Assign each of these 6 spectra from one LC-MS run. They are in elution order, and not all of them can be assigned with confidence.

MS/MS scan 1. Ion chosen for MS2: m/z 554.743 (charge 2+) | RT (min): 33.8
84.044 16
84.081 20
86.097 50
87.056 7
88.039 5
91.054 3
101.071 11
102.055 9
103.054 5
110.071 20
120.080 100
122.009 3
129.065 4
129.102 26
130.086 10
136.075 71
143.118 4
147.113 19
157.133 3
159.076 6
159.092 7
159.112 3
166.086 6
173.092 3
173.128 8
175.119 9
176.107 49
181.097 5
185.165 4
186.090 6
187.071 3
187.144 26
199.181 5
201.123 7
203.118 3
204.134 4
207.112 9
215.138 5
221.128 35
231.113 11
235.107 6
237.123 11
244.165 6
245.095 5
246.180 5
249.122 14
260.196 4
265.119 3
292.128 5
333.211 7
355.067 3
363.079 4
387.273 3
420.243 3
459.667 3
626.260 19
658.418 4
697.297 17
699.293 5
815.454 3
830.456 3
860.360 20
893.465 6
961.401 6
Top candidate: FTYAGC[+45.9877]SSVK - very likely
Measured neutral mass: 1107.471 Da
Interpreted peaks: 84.081 -> immonium K-NH3, 101.071 -> internal-AG-CO, 120.080 -> immonium F, 129.065 -> internal-AG, 129.102 -> y1-H2O, 130.086 -> y1-NH3, 136.075 -> immonium Y, 147.113 -> y1, 207.112 -> internal-YA-CO, 221.128 -> a2, 231.113 -> b2-H2O, 235.107 -> internal-YA, 237.123 -> internal-TY-CO, 246.180 -> y2, 249.122 -> b2, 265.119 -> internal-TY, 292.128 -> internal-YAG, 333.211 -> y3, 420.243 -> y4, 626.260 -> y6, 697.297 -> y7, 860.360 -> y8, 961.401 -> y9

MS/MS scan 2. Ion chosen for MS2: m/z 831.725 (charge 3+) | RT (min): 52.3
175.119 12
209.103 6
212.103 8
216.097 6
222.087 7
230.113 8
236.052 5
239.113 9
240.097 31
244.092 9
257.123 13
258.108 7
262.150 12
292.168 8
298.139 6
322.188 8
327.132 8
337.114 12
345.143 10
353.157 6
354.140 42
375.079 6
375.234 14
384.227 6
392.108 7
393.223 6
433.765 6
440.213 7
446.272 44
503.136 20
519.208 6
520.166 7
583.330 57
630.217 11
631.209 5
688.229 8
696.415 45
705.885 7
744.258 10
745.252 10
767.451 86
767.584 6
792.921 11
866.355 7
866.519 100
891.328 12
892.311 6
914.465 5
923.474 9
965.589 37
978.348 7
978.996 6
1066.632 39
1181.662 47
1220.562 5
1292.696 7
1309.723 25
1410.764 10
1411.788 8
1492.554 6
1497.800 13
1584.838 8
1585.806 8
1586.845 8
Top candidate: QQNC[+45.9877]QGGFSSTQDTVVALHALSR - very likely
Measured neutral mass: 2492.153 Da
Interpreted peaks: 175.119 -> y1, 209.103 -> internal-HA, 212.103 -> internal-TQ-H2O, 216.097 -> internal-QD-CO, 230.113 -> internal-TQ, 239.113 -> b2-H2O, 240.097 -> b2-NH3, 244.092 -> internal-QD, 257.123 -> b2, 262.150 -> y2, 292.168 -> y5(2+), 322.188 -> internal-ALH, 353.157 -> b3-H2O, 354.140 -> b3-NH3, 375.234 -> y3, 384.227 -> y7(2+), 392.108 -> internal-QNC[+45.9877], 393.223 -> internal-ALHA, 433.765 -> y8(2+), 446.272 -> y4, 503.136 -> b4-NH3, 520.166 -> b4, 583.330 -> y5, 630.217 -> b5-H2O, 696.415 -> y6, 705.885 -> y13(2+), 744.258 -> b7-H2O, 767.451 -> y7, 792.921 -> y15(2+), 866.519 -> y8, 891.328 -> b8-H2O, 892.311 -> b8-NH3, 914.465 -> y18-H2O(2+), 923.474 -> y18(2+), 965.589 -> y9, 978.348 -> b9-H2O, 978.996 -> y19-NH3(2+), 1066.632 -> y10, 1181.662 -> y11, 1292.696 -> y12-NH3, 1309.723 -> y12, 1410.764 -> y13, 1497.800 -> y14, 1584.838 -> y15

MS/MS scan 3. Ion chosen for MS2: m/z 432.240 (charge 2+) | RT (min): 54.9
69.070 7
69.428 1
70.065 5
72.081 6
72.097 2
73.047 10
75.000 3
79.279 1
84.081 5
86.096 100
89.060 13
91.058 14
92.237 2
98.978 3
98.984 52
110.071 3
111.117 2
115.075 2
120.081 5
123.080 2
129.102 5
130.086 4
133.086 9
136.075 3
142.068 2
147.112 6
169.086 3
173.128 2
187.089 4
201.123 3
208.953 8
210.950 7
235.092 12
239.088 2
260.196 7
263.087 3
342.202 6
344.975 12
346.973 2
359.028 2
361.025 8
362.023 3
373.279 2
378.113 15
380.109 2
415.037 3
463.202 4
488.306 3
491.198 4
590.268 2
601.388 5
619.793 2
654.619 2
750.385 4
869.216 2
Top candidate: IC[+45.9877]LDILK - likely or LC[+45.9877]LDILK - long shot
I/L variants: identical fragment masses.
Measured neutral mass: 862.465 Da
Interpreted peaks (first sequence): 84.081 -> immonium K-NH3, 86.096 -> immonium L/I, 129.102 -> y1-H2O, 130.086 -> y1-NH3, 147.112 -> y1, 235.092 -> a2, 260.196 -> y2, 263.087 -> b2, 342.202 -> internal-LDI, 373.279 -> y3, 378.113 -> internal-C[+45.9877]LD, 463.202 -> a4, 488.306 -> y4, 491.198 -> b4, 601.388 -> y5, 750.385 -> y6

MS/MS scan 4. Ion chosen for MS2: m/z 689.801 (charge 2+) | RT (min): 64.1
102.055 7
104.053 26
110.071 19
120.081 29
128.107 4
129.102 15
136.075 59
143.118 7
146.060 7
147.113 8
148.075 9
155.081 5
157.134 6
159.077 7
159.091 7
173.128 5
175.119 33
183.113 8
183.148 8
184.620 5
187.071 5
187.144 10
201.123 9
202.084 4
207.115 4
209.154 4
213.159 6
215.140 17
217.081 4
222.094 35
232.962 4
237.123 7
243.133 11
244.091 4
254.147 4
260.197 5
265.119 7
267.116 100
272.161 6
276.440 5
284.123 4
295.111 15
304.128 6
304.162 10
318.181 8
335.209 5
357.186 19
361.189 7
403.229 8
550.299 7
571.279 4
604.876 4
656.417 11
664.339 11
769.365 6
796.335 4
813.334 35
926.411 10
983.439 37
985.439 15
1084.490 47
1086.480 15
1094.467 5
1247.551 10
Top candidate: MYTGLC[+45.9877]NFVER - very likely
Measured neutral mass: 1377.587 Da
Interpreted peaks: 102.055 -> immonium E, 104.053 -> immonium M, 120.081 -> immonium F, 136.075 -> immonium Y, 159.077 -> internal-TG, 175.119 -> y1, 237.123 -> internal-YT-CO, 254.147 -> internal-TGL-H2O, 265.119 -> internal-YT, 267.116 -> a2, 272.161 -> internal-TGL, 295.111 -> b2, 304.162 -> y2, 361.189 -> internal-NFV, 403.229 -> y3, 550.299 -> y4, 664.339 -> y5, 813.334 -> y6, 926.411 -> y7, 983.439 -> y8, 1084.490 -> y9, 1247.551 -> y10

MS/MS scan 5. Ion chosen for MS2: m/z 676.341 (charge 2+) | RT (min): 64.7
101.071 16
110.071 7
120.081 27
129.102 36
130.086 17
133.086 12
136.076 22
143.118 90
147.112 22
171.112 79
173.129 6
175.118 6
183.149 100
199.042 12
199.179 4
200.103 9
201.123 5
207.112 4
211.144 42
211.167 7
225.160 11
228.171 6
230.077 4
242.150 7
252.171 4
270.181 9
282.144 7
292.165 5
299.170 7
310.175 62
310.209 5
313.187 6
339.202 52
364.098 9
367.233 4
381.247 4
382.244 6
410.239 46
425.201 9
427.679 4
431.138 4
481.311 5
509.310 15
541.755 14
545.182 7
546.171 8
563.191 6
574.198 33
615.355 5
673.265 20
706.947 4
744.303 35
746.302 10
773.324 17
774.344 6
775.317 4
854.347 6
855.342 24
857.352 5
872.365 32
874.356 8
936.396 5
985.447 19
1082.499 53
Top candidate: GLVPLQAVC[+45.9877]DYK - very likely
Measured neutral mass: 1350.667 Da
Interpreted peaks: 101.071 -> immonium Q, 129.102 -> y1-H2O, 130.086 -> y1-NH3, 136.076 -> immonium Y, 143.118 -> a2, 147.112 -> y1, 171.112 -> b2, 183.149 -> internal-PL-CO, 200.103 -> internal-QA, 211.144 -> internal-PL, 242.150 -> internal-LQ, 252.171 -> b3-H2O, 270.181 -> b3, 292.165 -> y2-H2O, 299.170 -> internal-QAV, 310.175 -> y2, 310.209 -> internal-LVP, 313.187 -> internal-LQA, 339.202 -> internal-PLQ, 364.098 -> internal-VC[+45.9877]D, 367.233 -> b4, 410.239 -> internal-PLQA, 425.201 -> y3, 427.679 -> y7-H2O(2+), 509.310 -> internal-PLQAV, 541.755 -> y9(2+), 574.198 -> y4, 673.265 -> y5, 744.303 -> y6, 854.347 -> y7-H2O, 855.342 -> y7-NH3, 872.365 -> y7, 985.447 -> y8, 1082.499 -> y9

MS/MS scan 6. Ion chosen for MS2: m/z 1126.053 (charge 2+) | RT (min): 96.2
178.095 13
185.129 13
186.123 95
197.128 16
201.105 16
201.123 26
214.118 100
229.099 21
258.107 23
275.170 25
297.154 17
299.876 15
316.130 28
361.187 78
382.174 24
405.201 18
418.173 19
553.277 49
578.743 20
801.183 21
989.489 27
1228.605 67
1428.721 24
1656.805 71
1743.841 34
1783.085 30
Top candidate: NVFFSPMSISSALSMVFMGAK - very likely
Bonds covered: 8 of 20 | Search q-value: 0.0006 | Measured neutral mass: 2250.091 Da | Residues the ladder does not order: N1-V2, P6-M7, S8-I9, S10-V16, F17-M18, G19-K21
Interpreted peaks: 185.129 -> internal-AL, 186.123 -> a2, 201.105 -> internal-PM-CO, 201.123 -> y2-NH3, 214.118 -> b2, 229.099 -> internal-PM, 275.170 -> y3, 316.130 -> internal-SPM, 361.187 -> b3, 382.174 -> internal-FFS, 553.277 -> y5, 1228.605 -> y12, 1428.721 -> y14, 1656.805 -> y16, 1743.841 -> y17

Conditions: Source organism: Canis lupus familiaris. Sample conditions: strain: MDCK; material: cells; genotype: FLAG-tagged ASK1 stable expression with tetracycline-inducible Scrib shRNA; extract: biotin switch, anti-FLAG immunoprecipitation of ASK1, trypsin digest. The proteins were cleaved with trypsin. What were the spectra measured on? Q Exactive.